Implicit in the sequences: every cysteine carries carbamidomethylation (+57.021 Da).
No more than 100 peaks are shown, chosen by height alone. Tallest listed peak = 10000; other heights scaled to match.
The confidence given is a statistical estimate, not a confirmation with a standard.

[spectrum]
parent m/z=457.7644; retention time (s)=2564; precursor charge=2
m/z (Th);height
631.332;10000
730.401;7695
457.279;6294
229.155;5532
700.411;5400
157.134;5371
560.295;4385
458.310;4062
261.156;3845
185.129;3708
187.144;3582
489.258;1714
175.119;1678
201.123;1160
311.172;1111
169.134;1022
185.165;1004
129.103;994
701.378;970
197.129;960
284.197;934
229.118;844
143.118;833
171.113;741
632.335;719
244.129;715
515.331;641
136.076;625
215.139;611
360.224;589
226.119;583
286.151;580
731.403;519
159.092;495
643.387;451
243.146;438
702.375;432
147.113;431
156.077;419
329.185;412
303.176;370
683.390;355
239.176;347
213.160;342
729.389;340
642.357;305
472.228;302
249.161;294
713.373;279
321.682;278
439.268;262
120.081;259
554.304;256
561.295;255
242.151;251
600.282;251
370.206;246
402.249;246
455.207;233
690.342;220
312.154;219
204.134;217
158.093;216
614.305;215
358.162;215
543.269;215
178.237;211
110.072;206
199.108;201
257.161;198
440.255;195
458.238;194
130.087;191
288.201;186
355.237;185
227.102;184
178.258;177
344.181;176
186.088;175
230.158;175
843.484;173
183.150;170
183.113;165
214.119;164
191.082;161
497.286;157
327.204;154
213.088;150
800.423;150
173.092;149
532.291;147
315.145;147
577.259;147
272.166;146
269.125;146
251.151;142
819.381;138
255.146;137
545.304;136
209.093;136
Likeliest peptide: ALVAAWQR (near certain, 99%)
Molecular formula: C42H67N13O10
Calculated mass: 913.5134 Da
Intensity explained: 46%
Measured neutral mass: 913.514 Da
Order not shown by the fragments: none
Assignments: 175.119 y1; 303.176 y2; 489.258 y3; 560.295 y4; 631.332 y5; 730.401 y6; 843.484 y7; 185.129 b2; 284.197 b3; 355.237 b4; 158.093 y1-NH3; 286.151 y2-NH3; 472.228 y3-NH3; 543.269 y4-NH3; 614.305 y5-NH3; 713.373 y6-NH3; 157.134 a2; 143.118 internal-VA-CO; 171.113 internal-VA; 185.165 internal-LV-CO; 213.160 internal-LV; 242.151 internal-VAA; 315.145 internal-WQ; 159.092 Imm-W; 561.295 y4 isotope; 632.335 y5 isotope; 731.403 y6 isotope
Probable second peptide in the scan: TLGQLNLR (2+), giving 215.139 b2; 288.201 y2; 402.249 y3; 515.331 y4; 643.387 y5; 700.411 y6

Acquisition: The sample material stems from Moorella thermoacetica ATCC 39073. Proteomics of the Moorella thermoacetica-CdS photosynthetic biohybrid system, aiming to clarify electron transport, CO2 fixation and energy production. Experimental condition: strain: ATCC 39073. The proteins had been digested by trypsin. These are HCD spectra acquired on Orbitrap Fusion Lumos.